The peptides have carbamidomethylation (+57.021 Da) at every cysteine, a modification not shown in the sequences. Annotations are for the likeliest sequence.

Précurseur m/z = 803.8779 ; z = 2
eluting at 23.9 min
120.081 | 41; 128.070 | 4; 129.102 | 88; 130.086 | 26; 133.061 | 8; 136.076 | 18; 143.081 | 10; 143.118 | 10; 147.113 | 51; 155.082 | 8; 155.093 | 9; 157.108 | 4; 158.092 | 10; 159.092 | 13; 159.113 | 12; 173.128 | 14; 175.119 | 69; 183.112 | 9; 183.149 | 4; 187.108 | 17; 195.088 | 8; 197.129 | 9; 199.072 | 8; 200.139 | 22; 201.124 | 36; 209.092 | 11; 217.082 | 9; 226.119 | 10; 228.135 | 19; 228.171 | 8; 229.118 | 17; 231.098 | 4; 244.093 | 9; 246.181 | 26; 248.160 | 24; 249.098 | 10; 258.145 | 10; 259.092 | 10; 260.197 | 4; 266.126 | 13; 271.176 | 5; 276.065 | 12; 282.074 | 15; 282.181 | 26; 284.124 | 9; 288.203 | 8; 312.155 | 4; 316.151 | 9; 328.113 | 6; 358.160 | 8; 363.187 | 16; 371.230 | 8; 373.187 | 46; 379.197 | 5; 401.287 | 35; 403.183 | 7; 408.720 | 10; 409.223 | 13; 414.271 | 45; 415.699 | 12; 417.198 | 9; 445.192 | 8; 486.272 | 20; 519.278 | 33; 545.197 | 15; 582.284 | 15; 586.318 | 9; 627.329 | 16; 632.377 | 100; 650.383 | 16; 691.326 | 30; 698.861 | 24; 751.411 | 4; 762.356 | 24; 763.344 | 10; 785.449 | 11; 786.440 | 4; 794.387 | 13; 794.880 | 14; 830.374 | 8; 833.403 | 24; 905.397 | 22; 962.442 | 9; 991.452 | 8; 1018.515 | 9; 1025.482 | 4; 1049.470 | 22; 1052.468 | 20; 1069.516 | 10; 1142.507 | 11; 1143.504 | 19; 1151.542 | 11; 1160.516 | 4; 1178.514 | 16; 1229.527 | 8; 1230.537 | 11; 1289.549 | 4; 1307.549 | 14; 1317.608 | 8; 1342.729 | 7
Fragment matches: 147.113 (y1); 248.160 (y2); 363.187 (y3); 519.278 (y5); 691.326 (y7); 762.356 (y8); 833.403 (y9); 417.198 (y9²⁺); 962.442 (y10); 1049.470 (y11); 1178.514 (y12); 1307.549 (y13); 201.124 (b2); 129.102 (y1-H2O); 130.086 (y1-NH3); 1160.516 (y12-H2O); 1289.549 (y13-H2O); 183.112 (b2-H2O); 282.181 (b3-H2O); 173.128 (a2); 794.880 (prec-H2O²⁺); 244.093 (internal AGD); 316.151 (internal SVE); 358.160 (internal VEE); 445.192 (internal SVEE)
Candidate: LSVEESEAAGDGVDTK (99%)
Formula: C65H107N17O30 | Share of listed intensity explained: 33% | Backbone bonds with an ion: 12 of 15 | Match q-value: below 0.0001 | Organism: Homo sapiens | Observed mass: 1605.741 Da | Order not shown by the fragments: L1-S2, G10-D11, G12-V13

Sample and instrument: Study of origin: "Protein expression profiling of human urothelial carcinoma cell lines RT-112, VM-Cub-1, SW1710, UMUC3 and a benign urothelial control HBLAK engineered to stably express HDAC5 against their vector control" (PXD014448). The sample under study is from Homo sapiens. Conditions of this sample: strain: SW1710; material: cultured cells; genotype: empty vector control; health: urothelial carcinoma; medium: DMEM GlutaMAX with 10% fetal calf serum. Protein digestion was performed with trypsin. Setup: Q Exactive, HCD.